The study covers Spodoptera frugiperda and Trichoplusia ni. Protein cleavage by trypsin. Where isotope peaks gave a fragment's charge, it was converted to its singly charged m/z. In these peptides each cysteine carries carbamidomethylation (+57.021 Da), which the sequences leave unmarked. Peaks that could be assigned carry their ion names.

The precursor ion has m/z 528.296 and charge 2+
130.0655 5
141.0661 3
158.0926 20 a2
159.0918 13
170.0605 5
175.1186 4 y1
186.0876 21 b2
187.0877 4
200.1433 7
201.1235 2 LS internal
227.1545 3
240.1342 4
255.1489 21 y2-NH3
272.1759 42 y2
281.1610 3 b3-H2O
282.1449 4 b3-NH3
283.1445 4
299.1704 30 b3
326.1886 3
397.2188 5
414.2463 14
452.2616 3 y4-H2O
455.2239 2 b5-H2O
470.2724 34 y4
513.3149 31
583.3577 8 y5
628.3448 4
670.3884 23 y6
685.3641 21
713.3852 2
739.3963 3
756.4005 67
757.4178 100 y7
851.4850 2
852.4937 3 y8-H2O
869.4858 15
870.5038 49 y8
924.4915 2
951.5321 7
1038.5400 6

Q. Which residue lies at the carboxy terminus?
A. Residue: arginine (R).

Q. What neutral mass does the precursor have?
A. Applying (m/z − 1.00728) × 2 yields 1054.577 Da.

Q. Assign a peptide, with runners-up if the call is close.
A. NALSSLPTPR (very high, 99%)

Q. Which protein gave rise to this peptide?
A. Cell division cycle 5-like protein (LOC113500681, A0A7E5WA39, Trichoplusia ni), residues 471 to 480.